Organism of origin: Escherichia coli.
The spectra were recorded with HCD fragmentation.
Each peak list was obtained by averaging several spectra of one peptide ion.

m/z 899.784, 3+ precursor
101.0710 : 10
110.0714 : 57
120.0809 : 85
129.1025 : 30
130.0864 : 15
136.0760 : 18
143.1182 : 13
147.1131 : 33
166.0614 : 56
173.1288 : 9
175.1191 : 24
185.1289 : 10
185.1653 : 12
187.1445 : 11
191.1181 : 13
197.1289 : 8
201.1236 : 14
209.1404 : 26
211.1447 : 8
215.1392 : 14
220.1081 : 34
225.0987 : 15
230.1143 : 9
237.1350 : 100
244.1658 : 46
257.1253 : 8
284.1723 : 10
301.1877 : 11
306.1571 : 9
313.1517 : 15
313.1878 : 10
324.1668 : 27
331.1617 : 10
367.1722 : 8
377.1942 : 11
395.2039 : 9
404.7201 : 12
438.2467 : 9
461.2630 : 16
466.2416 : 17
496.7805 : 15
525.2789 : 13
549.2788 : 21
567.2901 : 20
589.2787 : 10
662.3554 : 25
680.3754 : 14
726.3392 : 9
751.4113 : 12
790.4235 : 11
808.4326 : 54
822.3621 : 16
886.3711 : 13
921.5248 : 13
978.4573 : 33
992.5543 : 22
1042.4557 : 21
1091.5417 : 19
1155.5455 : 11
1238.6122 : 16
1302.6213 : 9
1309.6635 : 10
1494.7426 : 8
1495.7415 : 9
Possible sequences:
  VHSAATIAGIAFANAFLGVC[Carbamidomethyl]HSM[Oxidation]AHK (confidence 99%)
Modifications: carbamidomethylation on C20 and oxidation on M23
Molecular formula: C119H185N35O33S2
Explained intensity: 76%
Source protein: Bifunctional aldehyde-alcohol dehydrogenase AdhE (adhE, P0A9Q7)
Location: 703-728
Protein's organism: Escherichia coli
Order not shown by the fragments: V1-H2, F12-A15, G18-V19, S22-A24
Fragment assignments: {"y1": 147.1131, "y2": 284.1723, "y5": 589.2787, "y6": 726.3392, "y7": 886.3711, "y9": 1042.4557, "y10": 1155.5455, "y11": 1302.6213, "b2": 237.1350, "b3": 324.1668, "b4": 395.2039, "b5": 466.2416, "b6": 567.2901, "b7": 680.3754, "b8": 751.4113, "b9": 808.4326, "b9^2": 404.7201, "b10": 921.5248, "b10^2": 461.2630, "b11": 992.5543, "b11^2": 496.7805, "y1-H2O": 129.1025, "y1-NH3": 130.0864, "y5-CH4SO": 525.2789, "y7-CH4SO": 822.3621, "y9-CH4SO": 978.4573, "y10-CH4SO": 1091.5417, "y11-CH4SO": 1238.6122, "y12-CH4SO": 1309.6635, "y14-CH4SO": 1494.7426, "b3-H2O": 306.1571, "b4-H2O": 377.1942, "b6-H2O": 549.2788, "b9-H2O": 790.4235, "a2": 209.1404, "a5": 438.2467, "internal-IA": 185.1289, "internal-TI-CO": 187.1445, "internal-TI-H2O": 197.1289, "internal-TI": 215.1392, "internal-HS": 225.0987, "internal-SAA": 230.1143, "internal-ANA": 257.1253, "internal-AGIA": 313.1878, "internal-SAAT": 331.1617, "internal-HSAA": 367.1722, "imm. H": 110.0714, "imm. F": 120.0809, "y14-CH4SO M+1": 1495.7415}